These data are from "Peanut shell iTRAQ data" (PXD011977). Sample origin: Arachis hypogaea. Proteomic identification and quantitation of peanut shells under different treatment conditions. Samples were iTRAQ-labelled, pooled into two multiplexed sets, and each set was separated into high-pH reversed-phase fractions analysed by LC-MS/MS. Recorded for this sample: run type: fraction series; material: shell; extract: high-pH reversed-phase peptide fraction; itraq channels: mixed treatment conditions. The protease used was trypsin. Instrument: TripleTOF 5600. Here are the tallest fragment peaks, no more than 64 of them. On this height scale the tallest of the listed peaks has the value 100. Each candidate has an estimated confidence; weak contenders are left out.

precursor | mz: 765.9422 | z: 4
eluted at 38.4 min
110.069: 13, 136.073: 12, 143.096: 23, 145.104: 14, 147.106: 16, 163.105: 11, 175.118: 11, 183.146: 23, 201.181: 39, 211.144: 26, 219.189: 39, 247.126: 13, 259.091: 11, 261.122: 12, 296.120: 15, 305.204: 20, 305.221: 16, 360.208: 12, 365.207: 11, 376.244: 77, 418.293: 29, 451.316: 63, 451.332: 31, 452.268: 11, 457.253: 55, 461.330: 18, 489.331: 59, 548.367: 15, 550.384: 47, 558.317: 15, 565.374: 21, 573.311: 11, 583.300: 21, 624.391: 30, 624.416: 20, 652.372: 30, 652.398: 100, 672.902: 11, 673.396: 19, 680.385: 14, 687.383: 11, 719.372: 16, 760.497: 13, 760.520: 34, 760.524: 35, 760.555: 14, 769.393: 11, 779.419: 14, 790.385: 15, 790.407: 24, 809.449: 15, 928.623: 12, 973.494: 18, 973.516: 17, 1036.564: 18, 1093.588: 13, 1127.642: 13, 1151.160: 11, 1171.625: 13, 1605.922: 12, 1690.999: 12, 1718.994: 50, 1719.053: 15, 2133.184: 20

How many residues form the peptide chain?
Residues: 19.

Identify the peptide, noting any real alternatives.
(+304.21)-IFFSNK(+304.21)PYLPSETPAPLVK(+304.21) [high]

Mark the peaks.
| m/z | ion |
|---|---|
| 451.316 | y1+ |
| 550.384 | y2+ |
| 760.524 | y4+ |
| 928.623 | y6+ |
| 418.293 | b1+ |
| 565.374 | b2+ |
| 673.396 | b6++ |
| 1605.922 | b8+ |
| 1718.994 | b9+ |
| 2133.184 | b13+ |
| 1151.160 | b15++ |
| 136.073 | Imm-Y |

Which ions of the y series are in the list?
y1, y2, y4 and y6.

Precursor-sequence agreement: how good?
theoretical_mz=765.9530; error=-14.1 ppm.